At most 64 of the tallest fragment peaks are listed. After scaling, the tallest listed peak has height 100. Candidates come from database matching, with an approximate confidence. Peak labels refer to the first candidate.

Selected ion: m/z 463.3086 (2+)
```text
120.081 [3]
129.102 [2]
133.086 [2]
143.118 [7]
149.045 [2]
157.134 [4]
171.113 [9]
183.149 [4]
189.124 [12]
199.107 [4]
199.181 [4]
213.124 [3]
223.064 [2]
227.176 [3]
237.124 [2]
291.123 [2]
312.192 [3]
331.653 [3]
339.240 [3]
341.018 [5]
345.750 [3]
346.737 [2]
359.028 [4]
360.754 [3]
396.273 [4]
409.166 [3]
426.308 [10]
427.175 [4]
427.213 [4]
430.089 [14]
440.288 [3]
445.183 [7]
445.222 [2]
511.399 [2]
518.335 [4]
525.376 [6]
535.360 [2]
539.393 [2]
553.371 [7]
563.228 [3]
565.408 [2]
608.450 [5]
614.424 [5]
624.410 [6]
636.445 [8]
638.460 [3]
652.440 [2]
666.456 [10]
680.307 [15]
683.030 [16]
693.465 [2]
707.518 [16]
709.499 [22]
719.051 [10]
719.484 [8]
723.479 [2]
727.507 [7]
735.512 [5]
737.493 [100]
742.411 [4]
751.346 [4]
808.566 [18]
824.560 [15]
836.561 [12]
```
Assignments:
  189.12 y2
  614.42 y6
  727.51 y7
  824.56 y8
  199.11 b2
  312.19 b3
  440.29 b4
  553.37 b5
  666.46 b6
  737.49 b7
  836.56 b8
  535.36 b5-18
  719.48 b7-18
  171.11 a2
  525.38 a5
  638.46 a6
  709.50 a7
  808.57 a8
  199.18 LL-28 internal
  227.18 LL internal
  339.24 PIK internal
  426.31 KLLA internal
  565.41 PIKLL internal
  636.45 PIKLLA internal
Sequence: TPIKLLAVA (99%)
Modifications: none; Chemical formula: C44H80N10O11; Precursor mass error: +2.0 ppm; Explained intensity: 59%; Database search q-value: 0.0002; Order not shown by the fragments: none

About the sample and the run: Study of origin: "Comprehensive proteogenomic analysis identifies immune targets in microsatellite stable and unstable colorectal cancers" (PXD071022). The origin of the sample is Homo sapiens. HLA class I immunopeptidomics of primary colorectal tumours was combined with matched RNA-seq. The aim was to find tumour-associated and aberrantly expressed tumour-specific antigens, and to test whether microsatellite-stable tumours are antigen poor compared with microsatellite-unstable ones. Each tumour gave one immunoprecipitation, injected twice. No enzymatic digestion preceded the measurement of these peptides. Acquisition was done on Orbitrap Ascend.